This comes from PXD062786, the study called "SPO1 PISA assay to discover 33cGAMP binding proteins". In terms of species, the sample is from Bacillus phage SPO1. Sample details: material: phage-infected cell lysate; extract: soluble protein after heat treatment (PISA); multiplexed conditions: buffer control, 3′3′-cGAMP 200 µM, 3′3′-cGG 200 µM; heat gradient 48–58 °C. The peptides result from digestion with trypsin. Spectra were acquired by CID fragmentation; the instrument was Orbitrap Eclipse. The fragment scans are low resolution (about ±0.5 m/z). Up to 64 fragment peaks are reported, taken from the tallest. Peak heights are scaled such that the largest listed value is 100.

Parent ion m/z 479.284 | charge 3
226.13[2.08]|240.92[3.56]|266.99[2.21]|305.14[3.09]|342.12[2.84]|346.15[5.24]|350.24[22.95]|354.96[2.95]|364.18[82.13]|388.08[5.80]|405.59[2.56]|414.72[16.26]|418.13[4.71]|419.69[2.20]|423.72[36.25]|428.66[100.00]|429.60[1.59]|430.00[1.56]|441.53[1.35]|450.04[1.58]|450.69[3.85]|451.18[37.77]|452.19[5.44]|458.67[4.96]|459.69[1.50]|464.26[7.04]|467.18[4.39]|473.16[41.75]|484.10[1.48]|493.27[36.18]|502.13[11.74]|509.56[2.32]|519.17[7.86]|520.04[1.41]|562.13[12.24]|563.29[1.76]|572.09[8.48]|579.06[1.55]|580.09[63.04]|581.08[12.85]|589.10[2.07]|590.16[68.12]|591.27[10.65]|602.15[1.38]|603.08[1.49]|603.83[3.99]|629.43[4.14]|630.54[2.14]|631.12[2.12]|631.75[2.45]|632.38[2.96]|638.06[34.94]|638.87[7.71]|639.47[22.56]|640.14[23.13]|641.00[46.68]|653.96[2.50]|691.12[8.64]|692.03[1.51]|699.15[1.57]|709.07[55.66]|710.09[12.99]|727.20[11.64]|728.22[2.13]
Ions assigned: b4++ (364.18); y4-H2O++ (414.72); b1+ (418.13); y4++ (423.72); b5++ (428.66); y1+ (451.18); y1+ M+1 (452.19); prec-H2O+++ (473.16); b6++ (493.27); y6++ (509.56); b2+ (519.17); b2+ M+1 (520.04); a3+ or y2-H2O+ (562.13); b3-H2O+ (572.09); y2+ (580.09); y2+ M+1 (581.08); b3+ (590.16); b3+ M+1 (591.27); y3-H2O+ (691.12); y3-H2O+ M+1 (692.03); y3+ (709.07); y3+ M+1 (710.09); b4+ (727.20); b4+ M+1 (728.22)
Match: [TMTpro]-LTAHEEK[TMTpro]
Estimated probability: 0.99
Alternative assignments: none
PTMs: a TMTpro tag on the N-terminus and a TMTpro tag on K7 | Formula: C51[13C]14H108N12[15N]4O19 | Bonds covered: 6 of 6 | Order not fixed by the main ion series: none